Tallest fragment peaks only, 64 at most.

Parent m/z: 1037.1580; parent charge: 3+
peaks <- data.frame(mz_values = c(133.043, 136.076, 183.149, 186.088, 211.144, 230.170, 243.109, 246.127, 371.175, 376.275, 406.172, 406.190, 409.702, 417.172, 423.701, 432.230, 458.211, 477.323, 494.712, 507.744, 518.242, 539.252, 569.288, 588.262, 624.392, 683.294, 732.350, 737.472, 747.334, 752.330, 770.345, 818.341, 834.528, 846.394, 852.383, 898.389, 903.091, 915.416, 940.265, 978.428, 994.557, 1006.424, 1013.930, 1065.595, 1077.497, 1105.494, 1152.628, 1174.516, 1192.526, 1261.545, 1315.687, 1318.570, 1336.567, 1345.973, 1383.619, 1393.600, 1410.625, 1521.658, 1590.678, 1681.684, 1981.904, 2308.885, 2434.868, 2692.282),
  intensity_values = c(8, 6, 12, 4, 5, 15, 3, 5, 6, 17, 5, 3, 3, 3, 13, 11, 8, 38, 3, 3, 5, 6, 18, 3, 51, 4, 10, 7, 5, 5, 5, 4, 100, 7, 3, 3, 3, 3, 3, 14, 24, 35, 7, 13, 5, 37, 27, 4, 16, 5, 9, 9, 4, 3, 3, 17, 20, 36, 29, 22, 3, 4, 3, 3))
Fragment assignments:
immonium C(cam) 133.043
immonium Y 136.076
internal PI-CO 183.149
internal GQ 186.088
internal PI 211.144
whole tag 230.170
internal GGQ 243.109
internal C[+57.0215]PI 371.175
y(1) 376.275
b(5)^2 423.701
b(2) 432.230
y(2) 477.323
b(6)-H2O^2 494.712
internal C[+57.0215]PIF 518.242
b(3) 569.288
y(3) 624.392
b(4) 732.350
y(4) 737.472
b(12)-H2O^2 752.330
y(5) 834.528
b(5) 846.394
a(6) 978.428
y(6) 994.557
b(6) 1006.424
b(16)-H2O^2 1013.930
y(7) 1065.595
a(7) 1077.497
b(7) 1105.494
y(8) 1152.628
b(8)-H2O 1174.516
b(8) 1192.526
b(9)-H2O 1261.545
y(9) 1315.687
b(10)-H2O 1318.570
b(10) 1336.567
b(11) 1393.600
b(12) 1521.658
b(13) 1681.684
Suggested sequence: [+229.1629]-SDHYNC[+57.0215]VSSGGQC[+57.0215]LYSAC[+57.0215]PIFTK[+229.1629]
Confidence in the match: confident, 99%
Modifications: a TMT 6/10/11-plex tag on the N-terminus, carbamidomethylation on C6, carbamidomethylation on C13, carbamidomethylation on C18 and a TMT 6/10/11-plex tag on K23
Calculated mass: 3108.4509 Da
Mass error: +0.4 ppm
Matched intensity: 82%
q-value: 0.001
Source protein: Beta-defensin 1 (DEFB1, P60022)
Protein positions: 32-54
Precursor neutral mass: 3108.452 Da
Residues whose order the peaks leave open: S1-D2, S9-G10

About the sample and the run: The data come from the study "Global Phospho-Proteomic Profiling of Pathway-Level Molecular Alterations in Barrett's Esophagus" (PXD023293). The origin of the sample is Homo sapiens. The sample: material: esophageal biopsy; multiplexed: Barrett's esophagus, paired adjacent normal and non-Barrett's control biopsies. Proteins were digested with trypsin. Data were collected on Q Exactive HF-X. Multiply charged fragments may be listed at their singly charged m/z, since the data were charge-deconvoluted.